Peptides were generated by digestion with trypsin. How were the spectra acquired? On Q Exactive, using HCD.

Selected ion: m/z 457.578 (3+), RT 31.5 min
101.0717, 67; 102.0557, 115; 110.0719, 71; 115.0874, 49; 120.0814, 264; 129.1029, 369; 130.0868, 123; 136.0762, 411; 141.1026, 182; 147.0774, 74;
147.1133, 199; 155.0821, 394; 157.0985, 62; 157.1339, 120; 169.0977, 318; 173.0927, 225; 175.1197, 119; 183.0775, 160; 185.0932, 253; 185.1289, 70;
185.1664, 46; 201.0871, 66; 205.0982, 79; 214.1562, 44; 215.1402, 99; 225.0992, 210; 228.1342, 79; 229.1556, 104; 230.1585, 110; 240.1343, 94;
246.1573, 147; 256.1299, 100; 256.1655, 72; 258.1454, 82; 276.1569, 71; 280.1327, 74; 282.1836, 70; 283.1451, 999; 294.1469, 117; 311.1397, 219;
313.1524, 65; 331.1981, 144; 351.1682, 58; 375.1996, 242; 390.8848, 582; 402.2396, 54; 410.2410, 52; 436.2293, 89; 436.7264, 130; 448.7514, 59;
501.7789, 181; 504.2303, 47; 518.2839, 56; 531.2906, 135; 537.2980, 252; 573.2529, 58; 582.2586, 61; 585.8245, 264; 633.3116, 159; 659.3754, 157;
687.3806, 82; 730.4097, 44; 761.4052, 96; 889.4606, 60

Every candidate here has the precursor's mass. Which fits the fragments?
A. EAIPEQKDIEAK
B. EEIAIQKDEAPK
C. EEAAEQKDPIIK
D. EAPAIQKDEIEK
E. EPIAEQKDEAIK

EAPAIQKDEIEK (D). The counts of b and y ions that match are 3 for A, 2 for B, 1 for C, 10 for D and 1 for E.

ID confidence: 99%
Peak identities:
390.8848	y10+++
129.1029	y1-H2O
585.8245	y10++
537.2980	y9++
173.0927	a2
147.1133	y1
501.7789	y8++
183.0775	b2-H2O
633.3116	y5
436.7264	y7-NH3++
130.0868	y1-NH3
102.0557	a1
761.4052	y6
240.1343	internal APA
436.2293	y7-H2O++
258.1454	y2-H2O
280.1327	b3-H2O
276.1569	y2
282.1836	internal PAI
101.0717	imm. Q
201.0871	b2
889.4606	y7
351.1682	b4-H2O
518.2839	y4
410.2410	internal PAIQ